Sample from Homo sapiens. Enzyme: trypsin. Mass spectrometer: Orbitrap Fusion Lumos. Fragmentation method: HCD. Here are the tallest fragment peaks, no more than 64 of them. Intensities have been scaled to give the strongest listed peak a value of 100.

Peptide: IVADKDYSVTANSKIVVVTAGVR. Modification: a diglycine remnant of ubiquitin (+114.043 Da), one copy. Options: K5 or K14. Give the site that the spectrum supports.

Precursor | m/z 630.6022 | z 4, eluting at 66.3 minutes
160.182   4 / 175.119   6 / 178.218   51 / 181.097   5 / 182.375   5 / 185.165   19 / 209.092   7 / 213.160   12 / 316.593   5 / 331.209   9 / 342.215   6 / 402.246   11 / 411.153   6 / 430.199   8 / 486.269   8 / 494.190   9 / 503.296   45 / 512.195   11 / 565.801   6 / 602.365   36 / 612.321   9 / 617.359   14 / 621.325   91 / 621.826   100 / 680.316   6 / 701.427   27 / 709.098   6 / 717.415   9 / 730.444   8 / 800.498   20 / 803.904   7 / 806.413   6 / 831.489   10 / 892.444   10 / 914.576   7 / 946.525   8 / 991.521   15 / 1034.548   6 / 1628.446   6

Localized to K14: IVADKDYSVTANSK(+114.04)IVVVTAGVR. The evidence from b8 at 892.444 and b9 at 991.521 fits K14 and not K5.

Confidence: 98%
Assigned peaks: 175.119 y1; 331.209 y3; 402.246 y4; 503.296 y5; 602.365 y6; 701.427 y7; 800.498 y8; 213.160 b2; 892.444 b8; 991.521 b9; 803.904 b14++; 486.269 y5-NH3; 342.215 y7-H2O++; 185.165 a2